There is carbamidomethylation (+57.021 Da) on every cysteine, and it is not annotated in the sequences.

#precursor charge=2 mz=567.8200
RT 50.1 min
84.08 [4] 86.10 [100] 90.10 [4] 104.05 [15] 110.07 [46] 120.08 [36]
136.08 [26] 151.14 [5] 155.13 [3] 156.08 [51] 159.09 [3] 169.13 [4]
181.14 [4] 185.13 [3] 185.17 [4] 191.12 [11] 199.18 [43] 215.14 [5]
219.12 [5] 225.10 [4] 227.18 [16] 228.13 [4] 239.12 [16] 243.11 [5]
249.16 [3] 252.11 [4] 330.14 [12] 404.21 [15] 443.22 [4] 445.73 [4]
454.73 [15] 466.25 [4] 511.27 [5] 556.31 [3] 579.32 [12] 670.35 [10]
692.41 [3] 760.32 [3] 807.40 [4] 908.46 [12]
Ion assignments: imm(L/I) 86.10, imm(H) 110.07, y1 156.08, a2 199.18, LT internal 215.14, y2-H2O 225.10, b2 227.18, NL internal 228.13, TH internal 239.12, y2 243.11, HN internal 252.11, y3 330.14, y7++ 404.21, y4 443.22, y8-H2O++ 445.73, y8++ 454.73, y9++ 511.27, y5 556.31, b5 579.32, y6 670.35, b6 692.41, y7 807.40, y8 908.46
Top candidate: LLTHNLLSSH
Est. probability: 0.99
Modifications: none
Chemical formula: C50H83N15O15
Precursor error: +5.4 ppm
Bond coverage: 9 of 9
Protein: Multifunctional methyltransferase subunit TRM112-like protein (TRMT112, Q9UI30)
Observed mass: 1133.625 Da

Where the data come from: Sample species: Homo sapiens. Experimental condition: material: cultured cells; fraction: HILIC fraction 07. Fragmentation was carried out by HCD.